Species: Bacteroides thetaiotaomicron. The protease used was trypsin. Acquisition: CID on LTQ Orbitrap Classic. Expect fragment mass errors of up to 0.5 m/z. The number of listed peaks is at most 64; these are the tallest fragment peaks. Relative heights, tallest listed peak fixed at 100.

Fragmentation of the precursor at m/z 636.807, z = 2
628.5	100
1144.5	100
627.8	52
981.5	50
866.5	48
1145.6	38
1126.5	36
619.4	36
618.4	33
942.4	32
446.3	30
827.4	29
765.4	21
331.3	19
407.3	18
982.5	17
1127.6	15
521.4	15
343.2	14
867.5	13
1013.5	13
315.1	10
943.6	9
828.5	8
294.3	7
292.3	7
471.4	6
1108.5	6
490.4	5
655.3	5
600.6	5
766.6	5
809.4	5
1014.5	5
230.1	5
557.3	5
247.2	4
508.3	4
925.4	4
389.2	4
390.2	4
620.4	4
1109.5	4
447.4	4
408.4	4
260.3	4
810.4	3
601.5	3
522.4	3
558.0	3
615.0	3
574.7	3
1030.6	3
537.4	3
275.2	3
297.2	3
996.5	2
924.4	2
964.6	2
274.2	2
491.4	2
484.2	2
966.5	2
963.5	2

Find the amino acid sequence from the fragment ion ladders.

The 2+ precursor at m/z 636.807 corresponds to a neutral mass of 1271.599 Da.

y ions: C-terminus first, starting mass water plus a proton (19.018):
y2 260.3: +241.3 = maybe K/Q + L/I; order not shown
y3 331.3: +71.0 = A
y4 446.3: +115.0 = D
y6 618.4: +172.1 = maybe A + T, or D + G; order not shown
y7 765.4: +147.0 = F
y8 866.5: +101.1 = T
y9 981.5: +115.0 = D
y10 1144.5: +163.0 = Y
Last y ion to whole peptide (MH+): 128.1 = K/Q

The b series goes from the N-terminus, and its starting value is a proton (1.007):
b2 292.3: +291.3 = maybe K/Q + Y; order not shown
b3 407.3: +115.0 = D
b4 508.3: +101.0 = T
b5 655.3: +147.0 = F
b7 827.4: +172.1 = maybe A + T, or D + G; order not shown
b8 942.4: +115.0 = D
b9 1013.5: +71.1 = A
b10 1126.5: +113.0 = L/I
Whole peptide (MH+, less water) minus the last b ion: 128.1 = K/Q

Sequence with mass gaps: (K/Q)YDTF[gap 172.1]DAL(K/Q). Each L may be isoleucine.

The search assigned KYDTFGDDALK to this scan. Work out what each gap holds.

GD accounts for the 172.1 gap (calc. 172.048).
Total: 1271.603 Da calculated, 1271.599 Da from the precursor.

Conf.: confident
Peak assignments: 260.3 -> y2, 274.2 -> b2-H2O, 275.2 -> b2-NH3, 292.3 -> b2, 331.3 -> y3, 389.2 -> b3-H2O, 407.3 -> b3, 408.4 -> b3 iso1, 446.3 -> y4, 447.4 -> y4 iso1, 490.4 -> b4-H2O, 508.3 -> b4, 618.4 -> y6, 627.8 -> prec-H2O 2+, 655.3 -> b5, 765.4 -> y7, 809.4 -> b7-H2O, 827.4 -> b7, 828.5 -> b7 iso1, 866.5 -> y8, 867.5 -> y8 iso1, 924.4 -> b8-H2O, 925.4 -> b8-NH3, 942.4 -> b8, 943.6 -> b8 iso1, 963.5 -> y9-H2O, 981.5 -> y9, 982.5 -> y9 iso1, 996.5 -> b9-NH3, 1013.5 -> b9, 1014.5 -> b9 iso1, 1108.5 -> b10-H2O, 1126.5 -> b10, 1127.6 -> b10 iso1, 1144.5 -> y10, 1145.6 -> y10 iso1